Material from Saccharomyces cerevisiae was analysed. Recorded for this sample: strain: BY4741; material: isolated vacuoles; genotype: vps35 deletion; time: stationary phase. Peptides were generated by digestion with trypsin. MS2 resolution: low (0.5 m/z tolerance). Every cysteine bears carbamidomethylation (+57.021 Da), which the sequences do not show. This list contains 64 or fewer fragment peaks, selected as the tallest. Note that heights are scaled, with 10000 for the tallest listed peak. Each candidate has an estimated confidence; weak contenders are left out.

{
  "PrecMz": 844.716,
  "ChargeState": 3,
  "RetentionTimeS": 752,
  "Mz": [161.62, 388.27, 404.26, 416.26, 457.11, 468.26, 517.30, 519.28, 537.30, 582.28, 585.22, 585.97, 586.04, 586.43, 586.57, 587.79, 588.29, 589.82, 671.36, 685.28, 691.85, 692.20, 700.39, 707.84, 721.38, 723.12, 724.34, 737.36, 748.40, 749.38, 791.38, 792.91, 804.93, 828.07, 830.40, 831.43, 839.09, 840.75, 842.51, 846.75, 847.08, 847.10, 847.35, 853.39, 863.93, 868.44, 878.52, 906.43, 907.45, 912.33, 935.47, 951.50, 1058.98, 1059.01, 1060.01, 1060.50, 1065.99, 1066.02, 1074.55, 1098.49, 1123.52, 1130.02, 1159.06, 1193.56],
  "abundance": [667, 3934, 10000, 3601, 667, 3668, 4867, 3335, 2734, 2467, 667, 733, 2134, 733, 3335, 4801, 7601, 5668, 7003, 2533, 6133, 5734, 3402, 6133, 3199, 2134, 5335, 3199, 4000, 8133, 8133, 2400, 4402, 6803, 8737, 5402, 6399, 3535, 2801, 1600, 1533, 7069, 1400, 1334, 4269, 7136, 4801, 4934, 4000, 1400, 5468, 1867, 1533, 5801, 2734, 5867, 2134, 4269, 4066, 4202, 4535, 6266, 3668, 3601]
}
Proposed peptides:
1. TSNLGHNNLPFYHSNDTTDEQK, 90%
Monoisotopic mass: 2531.1313 Da
Explained intensity: 21%
Backbone bonds with an ion: 8 of 21
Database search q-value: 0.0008
Protein match: Target of rapamycin complex 1 subunit KOG1 (KOG1, P38873)
Measured neutral mass: 2531.126 Da
Residues whose order the peaks leave open: T1-L4, G5-N7, N8-L9, P10-H13, S14-D16, E20-Q21
Peak labels: y3 = 404.26 | b4 = 416.26 | y4 = 519.28 | a6 = 582.28 | y6 = 721.38 | b7 = 724.34 | b13^2 = 748.40 | y13^2 = 791.38 | b16^2 = 906.43 | b9 = 951.50 | y18^2 = 1059.01 | b21^2 = 1193.56